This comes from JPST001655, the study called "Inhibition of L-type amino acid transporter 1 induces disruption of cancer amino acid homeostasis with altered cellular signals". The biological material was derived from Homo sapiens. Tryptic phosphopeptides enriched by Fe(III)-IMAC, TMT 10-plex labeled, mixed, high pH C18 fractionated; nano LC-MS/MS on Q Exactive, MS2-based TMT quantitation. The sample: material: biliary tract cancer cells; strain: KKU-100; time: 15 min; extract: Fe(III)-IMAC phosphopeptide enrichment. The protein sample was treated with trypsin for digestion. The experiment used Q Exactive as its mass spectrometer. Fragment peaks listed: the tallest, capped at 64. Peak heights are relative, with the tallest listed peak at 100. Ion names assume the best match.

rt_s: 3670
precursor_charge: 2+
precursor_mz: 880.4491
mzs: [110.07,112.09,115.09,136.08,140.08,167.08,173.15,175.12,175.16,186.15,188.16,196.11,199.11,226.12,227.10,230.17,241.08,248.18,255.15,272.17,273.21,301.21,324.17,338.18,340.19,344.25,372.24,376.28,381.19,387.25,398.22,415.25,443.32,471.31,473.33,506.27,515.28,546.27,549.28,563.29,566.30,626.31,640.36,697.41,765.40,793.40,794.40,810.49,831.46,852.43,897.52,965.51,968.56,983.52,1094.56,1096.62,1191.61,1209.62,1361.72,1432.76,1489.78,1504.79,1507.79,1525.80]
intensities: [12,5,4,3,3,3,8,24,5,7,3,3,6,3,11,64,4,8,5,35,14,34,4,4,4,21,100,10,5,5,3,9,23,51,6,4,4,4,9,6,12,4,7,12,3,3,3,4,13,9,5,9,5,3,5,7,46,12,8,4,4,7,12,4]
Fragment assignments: 175.12 y(1), 272.17 y(2), 301.21 b(1), 372.24 b(2), 471.31 b(3), 697.41 b(5), 810.49 b(6), 897.52 b(7), 968.56 b(8), 1096.62 b(9), 255.15 y(2)-17, 398.22 y(4)-98, 566.30 y(6)-98, 765.40 y(8)-98, 852.43 y(9)-98, 965.51 y(10)-98, 1094.56 y(11)-98, 1191.61 y(12)-98, 1361.72 y(14)-98, 273.21 a(1), 344.25 a(2), 443.32 a(3), 831.46 p-98^2, 199.11 internal PE-28, 226.12 internal QP, 227.10 internal PE, 340.19 internal PEL, 626.31 internal PELSAQ, 112.09 R-17 immonium, 230.17 intact tag
What it could be:
1) (+229.16)-AAVPELSAQPAGS(+79.97)PR - 99%
Modified residues: a TMT 6/10/11-plex tag on the N-terminus and phosphorylation on S13
Elemental formula: C70[13C]4H124N20[15N]O26P
Calculated monoisotopic mass: 1758.8869 Da
Matched intensity: 74%
Bond coverage: 10 of 14
Source protein: Wilms tumor protein 1-interacting protein (WTIP, A6NIX2)
Protein positions: 76-90
Organism: Homo sapiens
Neutral mass: 1758.884 Da